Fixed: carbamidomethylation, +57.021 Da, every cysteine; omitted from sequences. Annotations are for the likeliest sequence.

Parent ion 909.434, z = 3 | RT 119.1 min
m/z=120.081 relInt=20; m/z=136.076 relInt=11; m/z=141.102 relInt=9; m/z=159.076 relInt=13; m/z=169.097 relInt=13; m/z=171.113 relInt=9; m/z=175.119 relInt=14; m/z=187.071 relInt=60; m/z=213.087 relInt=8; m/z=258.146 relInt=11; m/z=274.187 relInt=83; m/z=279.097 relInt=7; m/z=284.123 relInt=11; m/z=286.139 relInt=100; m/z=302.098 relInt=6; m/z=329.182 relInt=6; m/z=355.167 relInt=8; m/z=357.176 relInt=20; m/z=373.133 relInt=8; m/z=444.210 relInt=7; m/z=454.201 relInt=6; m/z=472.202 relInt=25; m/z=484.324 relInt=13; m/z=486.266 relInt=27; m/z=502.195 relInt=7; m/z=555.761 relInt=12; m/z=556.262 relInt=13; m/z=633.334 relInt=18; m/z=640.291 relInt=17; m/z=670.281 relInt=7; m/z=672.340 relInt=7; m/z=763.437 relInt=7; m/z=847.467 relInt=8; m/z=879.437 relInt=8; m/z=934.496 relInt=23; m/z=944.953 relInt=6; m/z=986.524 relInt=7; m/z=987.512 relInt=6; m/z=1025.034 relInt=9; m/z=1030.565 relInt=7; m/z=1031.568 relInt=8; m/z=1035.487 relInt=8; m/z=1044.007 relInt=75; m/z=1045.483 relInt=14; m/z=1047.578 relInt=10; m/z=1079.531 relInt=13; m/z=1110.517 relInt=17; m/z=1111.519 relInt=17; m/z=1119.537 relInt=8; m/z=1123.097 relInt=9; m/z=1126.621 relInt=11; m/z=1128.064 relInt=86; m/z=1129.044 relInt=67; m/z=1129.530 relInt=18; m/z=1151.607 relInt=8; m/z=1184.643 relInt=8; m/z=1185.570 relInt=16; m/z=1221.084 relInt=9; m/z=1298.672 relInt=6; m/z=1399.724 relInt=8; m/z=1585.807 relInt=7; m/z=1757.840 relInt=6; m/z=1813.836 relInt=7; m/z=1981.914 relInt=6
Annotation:
ion	m/z
b3	286.14
y2	274.19
y18++	1044.01
b2	187.07
y4	486.27
b5	472.20
y8	934.50
b4	357.18
F immonium	120.08
y5	633.33
b7	640.29
y21++	1185.57
y1	175.12
int. PA	169.10
a2	159.08
y19++	1079.53
int. ADP	284.12
a3	258.15
y9	1047.58
int. VA	171.11
int. PA-CO	141.10
y22++	1221.08
int. DP	213.09
y20-NH3++	1119.54
y15++	879.44
y9-NH3 iso1	1031.57
y12	1399.72
y18-NH3++	1035.49
y7	847.47
y10	1184.64
y13	1585.81
y9-NH3	1030.57
a5	444.21
int. PTMGD	502.20
y11	1298.67
a4	329.18
y16++	944.95
y15	1757.84
Interpretation: GEVADPAPTMGDWTNHLSTLFPDVR
Match confidence: very high
PTMs: none
Formula: C120H180N32O39S
Explained intensity: 65%
Bond coverage: 19 of 24
Precursor neutral mass: 2725.280 Da
Residues the ladder does not order: G1-E2, P8-T9, G11-D12, T19-L20, P22-D23

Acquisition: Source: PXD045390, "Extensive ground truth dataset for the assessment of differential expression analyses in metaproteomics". Digestion: trypsin. The fragmentation method was HCD, and the measurements were made on Orbitrap Exploris 480.